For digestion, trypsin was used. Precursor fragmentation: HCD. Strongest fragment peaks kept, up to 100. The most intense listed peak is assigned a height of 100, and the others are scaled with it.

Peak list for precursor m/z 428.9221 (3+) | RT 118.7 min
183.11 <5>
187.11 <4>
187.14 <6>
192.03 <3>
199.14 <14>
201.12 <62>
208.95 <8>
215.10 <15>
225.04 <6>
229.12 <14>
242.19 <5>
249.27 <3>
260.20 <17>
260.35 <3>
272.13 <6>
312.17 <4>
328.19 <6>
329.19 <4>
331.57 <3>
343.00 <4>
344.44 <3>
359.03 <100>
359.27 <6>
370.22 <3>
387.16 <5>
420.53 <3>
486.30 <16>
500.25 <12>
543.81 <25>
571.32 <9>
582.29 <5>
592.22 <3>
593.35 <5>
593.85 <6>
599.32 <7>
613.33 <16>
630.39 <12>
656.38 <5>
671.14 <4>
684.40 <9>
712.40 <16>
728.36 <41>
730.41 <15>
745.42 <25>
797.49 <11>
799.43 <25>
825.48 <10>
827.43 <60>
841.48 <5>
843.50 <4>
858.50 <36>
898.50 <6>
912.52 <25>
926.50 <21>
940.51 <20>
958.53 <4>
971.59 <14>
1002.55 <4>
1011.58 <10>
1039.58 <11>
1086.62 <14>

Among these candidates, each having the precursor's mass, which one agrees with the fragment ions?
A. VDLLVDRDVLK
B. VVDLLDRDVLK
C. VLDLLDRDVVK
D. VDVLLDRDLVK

Candidate B.

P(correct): 99%
Peak annotations: 260.20 = y2+; 359.27 = y3+; 630.39 = y5+; 745.42 = y6+; 858.50 = y7+; 971.59 = y8+; 486.30 = y8++; 1086.62 = y9+; 543.81 = y9++; 593.35 = y10++; 199.14 = b2+; 926.50 = b8+; 242.19 = y2-H2O+; 841.48 = y7-NH3+; 898.50 = a8+; 328.19 = VDL internal; 387.16 = DRD internal; 500.25 = LDRD internal; 593.85 = y10++ iso1